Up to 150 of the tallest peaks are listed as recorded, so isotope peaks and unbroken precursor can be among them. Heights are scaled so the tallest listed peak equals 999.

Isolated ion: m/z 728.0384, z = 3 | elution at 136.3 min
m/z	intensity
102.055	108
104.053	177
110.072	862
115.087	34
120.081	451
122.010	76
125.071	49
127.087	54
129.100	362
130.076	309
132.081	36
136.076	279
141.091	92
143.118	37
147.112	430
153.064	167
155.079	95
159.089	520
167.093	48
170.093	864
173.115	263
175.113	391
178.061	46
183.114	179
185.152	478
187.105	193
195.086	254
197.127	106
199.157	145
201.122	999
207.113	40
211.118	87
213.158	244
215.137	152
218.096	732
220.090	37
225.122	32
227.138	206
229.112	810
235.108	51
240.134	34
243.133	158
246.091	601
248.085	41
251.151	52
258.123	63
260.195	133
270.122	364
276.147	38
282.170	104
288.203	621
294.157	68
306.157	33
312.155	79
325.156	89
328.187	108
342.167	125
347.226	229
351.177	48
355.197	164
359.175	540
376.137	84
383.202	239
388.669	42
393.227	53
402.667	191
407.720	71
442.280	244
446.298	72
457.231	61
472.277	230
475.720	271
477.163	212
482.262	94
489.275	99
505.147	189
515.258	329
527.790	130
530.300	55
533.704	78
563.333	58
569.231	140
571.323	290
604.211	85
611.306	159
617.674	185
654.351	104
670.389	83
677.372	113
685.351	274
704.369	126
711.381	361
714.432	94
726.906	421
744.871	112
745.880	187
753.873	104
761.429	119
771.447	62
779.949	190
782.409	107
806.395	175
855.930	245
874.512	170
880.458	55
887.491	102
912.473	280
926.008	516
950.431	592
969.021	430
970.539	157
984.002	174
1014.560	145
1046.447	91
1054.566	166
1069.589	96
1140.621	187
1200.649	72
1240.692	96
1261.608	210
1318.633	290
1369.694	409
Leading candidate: NMLLVGVHGPTIPC[Methylthio]EEVSIK
Chance of being right: 0.99
Alternative assignments: none
Mods: methylthio (MMTS) blocking on C14; Elemental formula: C95H160N24O28S3; Theoretical neutral mass: 2181.0996 Da; Intensity explained: 30%; Precursor neutral mass: 2181.093 Da; Peptide ends: one end was not made by the enzyme
Peaks accounted for:
102.055: Imm-E
104.053: Imm-M
110.072: Imm-H
129.100: y(1)-H2O+
147.112: y(1)+
215.137: y(4)-NH3++
218.096: a(2)+
246.091: b(2)+
260.195: y(2)+
294.157: int GVH
347.226: y(3)+
351.177: int GVHG
359.175: b(3)+
393.227: int VGVH
446.298: y(4)+
475.720: y(8)++
571.323: b(5)+
604.211: int PC[Methylthio]EEV
704.369: y(6)+
806.395: y(15)++
855.930: y(16)++
912.473: y(17)++
950.431: y(8)+
969.021: y(18)++
1261.608: y(11)+
1318.633: y(12)+

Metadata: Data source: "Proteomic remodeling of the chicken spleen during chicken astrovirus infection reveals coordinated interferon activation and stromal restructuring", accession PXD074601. Sample: Gallus gallus. Sample details: strain: specific-pathogen-free White Leghorn; material: spleen; time: 4 days post-infection. Enzymatic digestion was performed using trypsin. Instrument: Q Exactive.